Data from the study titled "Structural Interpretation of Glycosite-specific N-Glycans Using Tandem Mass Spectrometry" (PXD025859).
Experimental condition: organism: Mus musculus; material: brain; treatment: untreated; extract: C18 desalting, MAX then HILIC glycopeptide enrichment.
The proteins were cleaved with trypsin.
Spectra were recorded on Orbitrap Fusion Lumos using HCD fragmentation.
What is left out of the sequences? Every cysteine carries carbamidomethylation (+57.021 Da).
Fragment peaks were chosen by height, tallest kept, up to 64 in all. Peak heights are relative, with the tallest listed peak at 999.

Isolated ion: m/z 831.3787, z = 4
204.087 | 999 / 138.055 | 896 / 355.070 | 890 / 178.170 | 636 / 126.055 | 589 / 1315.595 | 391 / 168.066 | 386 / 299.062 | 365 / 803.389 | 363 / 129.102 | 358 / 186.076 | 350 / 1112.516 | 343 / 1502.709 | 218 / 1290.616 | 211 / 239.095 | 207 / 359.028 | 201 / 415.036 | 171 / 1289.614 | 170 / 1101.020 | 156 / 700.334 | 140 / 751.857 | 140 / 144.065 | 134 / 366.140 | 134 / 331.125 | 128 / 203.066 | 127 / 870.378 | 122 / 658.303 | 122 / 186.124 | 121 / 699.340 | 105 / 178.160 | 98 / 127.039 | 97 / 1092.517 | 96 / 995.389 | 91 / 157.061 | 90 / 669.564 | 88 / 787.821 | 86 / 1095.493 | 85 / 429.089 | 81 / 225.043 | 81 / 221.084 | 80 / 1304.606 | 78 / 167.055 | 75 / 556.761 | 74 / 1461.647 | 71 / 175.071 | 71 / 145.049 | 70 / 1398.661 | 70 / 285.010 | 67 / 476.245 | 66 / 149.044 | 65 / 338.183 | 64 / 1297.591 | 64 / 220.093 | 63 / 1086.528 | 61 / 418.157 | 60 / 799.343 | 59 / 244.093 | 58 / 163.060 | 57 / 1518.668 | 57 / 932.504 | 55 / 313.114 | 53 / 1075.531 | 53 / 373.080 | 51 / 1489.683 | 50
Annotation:
| m/z | ion |
|---|---|
| 476.25 | y5 |
| 803.39 | y8 |
| 1075.53 | y11 |
| 1304.61 | y14 |
| 1502.71 | y16 |
| 751.86 | y16++ |
| 1101.02 | y24++ |
| 203.07 | b2 |
| 331.13 | b3 |
| 418.16 | b4 |
| 129.10 | y1-H2O |
| 1092.52 | y24-NH3++ |
| 313.11 | b3-H2O |
| 175.07 | a2 |
Best match: SDQSSTEDSGKPTGGNSGKPTGGDSGKPTEAGSNK
Estimated confidence: 90%
Formula: C130H212N42O60 | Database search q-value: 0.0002 | Taxon: Mus musculus | Measured neutral mass: 3321.486 Da | Order not shown by the fragments: S1-D2, S5-K11, P12-K19, P20-T21, G22-D24, S25-K27, P28-E30, A31-K35